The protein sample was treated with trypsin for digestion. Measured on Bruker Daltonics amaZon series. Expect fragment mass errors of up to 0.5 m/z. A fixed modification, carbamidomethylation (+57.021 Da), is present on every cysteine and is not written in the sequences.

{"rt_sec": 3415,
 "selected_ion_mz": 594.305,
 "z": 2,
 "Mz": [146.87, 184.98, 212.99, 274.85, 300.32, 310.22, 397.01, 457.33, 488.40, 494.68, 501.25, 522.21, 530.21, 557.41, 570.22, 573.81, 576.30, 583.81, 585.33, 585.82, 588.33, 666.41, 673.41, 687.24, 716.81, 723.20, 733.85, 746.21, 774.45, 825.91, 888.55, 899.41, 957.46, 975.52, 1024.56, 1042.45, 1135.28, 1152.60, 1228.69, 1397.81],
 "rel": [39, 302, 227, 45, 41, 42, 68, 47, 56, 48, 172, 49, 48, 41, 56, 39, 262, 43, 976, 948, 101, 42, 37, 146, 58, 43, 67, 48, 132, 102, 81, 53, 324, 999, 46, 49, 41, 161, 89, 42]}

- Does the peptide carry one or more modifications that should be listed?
  No.

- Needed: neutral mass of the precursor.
  The neutral mass is 1186.595 Da, from (m/z − 1.00728) × 2.

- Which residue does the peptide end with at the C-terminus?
  Residue: lysine (K).

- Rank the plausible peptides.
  {"VISNSTEFYK": "99%"}

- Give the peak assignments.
  310.22 y2, 457.33 y3, 687.24 y5, 774.45 y6, 888.55 y7, 975.52 y8, 488.40 y8 2+, 212.99 b2, 300.32 b3, 501.25 b5, 957.46 y8-H2O, 397.01 b4-NH3, 1024.56 b9-NH3, 184.98 a2, 585.33 precursor-H2O 2+